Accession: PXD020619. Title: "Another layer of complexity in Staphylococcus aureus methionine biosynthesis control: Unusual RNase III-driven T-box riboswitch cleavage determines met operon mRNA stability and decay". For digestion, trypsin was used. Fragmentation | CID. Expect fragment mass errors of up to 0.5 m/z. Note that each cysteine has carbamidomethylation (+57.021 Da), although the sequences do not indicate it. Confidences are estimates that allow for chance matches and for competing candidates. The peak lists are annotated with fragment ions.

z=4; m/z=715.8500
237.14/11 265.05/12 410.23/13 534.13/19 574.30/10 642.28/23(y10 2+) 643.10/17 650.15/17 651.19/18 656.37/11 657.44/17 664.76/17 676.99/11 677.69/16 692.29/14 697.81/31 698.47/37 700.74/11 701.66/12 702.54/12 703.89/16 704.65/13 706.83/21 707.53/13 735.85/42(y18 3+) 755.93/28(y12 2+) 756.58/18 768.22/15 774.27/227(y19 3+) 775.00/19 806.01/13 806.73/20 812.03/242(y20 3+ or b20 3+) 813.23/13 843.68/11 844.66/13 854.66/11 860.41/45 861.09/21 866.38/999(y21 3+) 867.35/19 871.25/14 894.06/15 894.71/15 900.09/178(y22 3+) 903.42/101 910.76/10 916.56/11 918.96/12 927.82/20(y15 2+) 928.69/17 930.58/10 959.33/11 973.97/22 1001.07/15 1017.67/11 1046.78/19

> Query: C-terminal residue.
R = arginine.

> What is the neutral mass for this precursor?
(m/z − 1.00728) × 4 = 2859.371 Da.

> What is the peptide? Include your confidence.
YTYIDITK[+8.0142]DNDNLTDHDLQFIER[+10.0083]
Probability correct: 0.99